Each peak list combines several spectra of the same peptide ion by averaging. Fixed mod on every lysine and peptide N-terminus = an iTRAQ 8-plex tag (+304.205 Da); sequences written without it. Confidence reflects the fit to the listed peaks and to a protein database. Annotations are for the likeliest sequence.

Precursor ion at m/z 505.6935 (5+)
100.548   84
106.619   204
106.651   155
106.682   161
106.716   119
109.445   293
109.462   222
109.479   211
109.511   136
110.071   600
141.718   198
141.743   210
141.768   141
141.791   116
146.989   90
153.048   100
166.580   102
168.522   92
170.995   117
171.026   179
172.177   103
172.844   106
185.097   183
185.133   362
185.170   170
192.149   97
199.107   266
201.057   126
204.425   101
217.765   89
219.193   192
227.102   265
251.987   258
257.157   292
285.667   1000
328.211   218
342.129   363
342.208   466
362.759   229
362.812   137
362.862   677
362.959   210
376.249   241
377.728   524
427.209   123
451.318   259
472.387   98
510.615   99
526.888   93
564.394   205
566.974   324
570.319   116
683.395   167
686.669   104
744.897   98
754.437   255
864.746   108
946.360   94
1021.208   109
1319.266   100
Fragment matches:
451.318	y1
564.394	y2
376.249	b1
257.157	b2²⁺
570.319	b3
285.667	b3²⁺
683.395	b4
342.208	b4²⁺
754.437	b5
377.728	b5²⁺
342.129	int PED
110.071	imm H
Peptide call: AHGLAPEIPEDLYHLIK
Posterior probability: 90%
Alternative assignments: none in contention
Modifications: only the fixed ones; Calculated mass: 2523.4311 Da

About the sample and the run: The specimen is from Arabidopsis thaliana. Acquired with HCD fragmentation.